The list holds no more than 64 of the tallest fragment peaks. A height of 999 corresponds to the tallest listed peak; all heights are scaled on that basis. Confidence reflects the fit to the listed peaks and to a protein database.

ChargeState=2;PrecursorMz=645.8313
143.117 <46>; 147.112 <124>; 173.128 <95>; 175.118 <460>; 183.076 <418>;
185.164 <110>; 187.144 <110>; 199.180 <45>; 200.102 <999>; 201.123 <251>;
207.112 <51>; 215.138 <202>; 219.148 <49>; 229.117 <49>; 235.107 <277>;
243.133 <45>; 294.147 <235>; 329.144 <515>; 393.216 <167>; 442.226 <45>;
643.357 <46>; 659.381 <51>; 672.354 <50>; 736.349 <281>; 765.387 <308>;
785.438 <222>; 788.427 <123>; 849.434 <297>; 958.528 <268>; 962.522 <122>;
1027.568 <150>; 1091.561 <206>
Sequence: AQELIDN[Deamidated]IVM[Oxidation]K
Confidence: probable, 95%
Alternatives: nothing close
Calculated mass: 1289.6537 Da; Mass error: -4.4 ppm; Bond coverage: 7 of 10; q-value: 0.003; Measured neutral mass: 1289.648 Da; Residues the ladder does not order: A1-Q2, D6-I8
Peak labels:
ion	m/z
y1	147.112
b2-NH3	183.076
b2	200.102
int. ID-CO	201.123
int. EL-CO	215.138
int. ID	229.117
int. EL	243.133
y2	294.147
b3	329.144
y3	393.216
b4	442.226
y6-CH4SO	672.354
y6	736.349
y7-CH4SO	785.438
y7	849.434
y8	962.522
y9-CH4SO	1027.568
y9	1091.561

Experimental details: Sample details: organism: Homo sapiens; material: dental calculus (ancient). Protein digestion was performed with trypsin. Spectrometer: Q Exactive HF.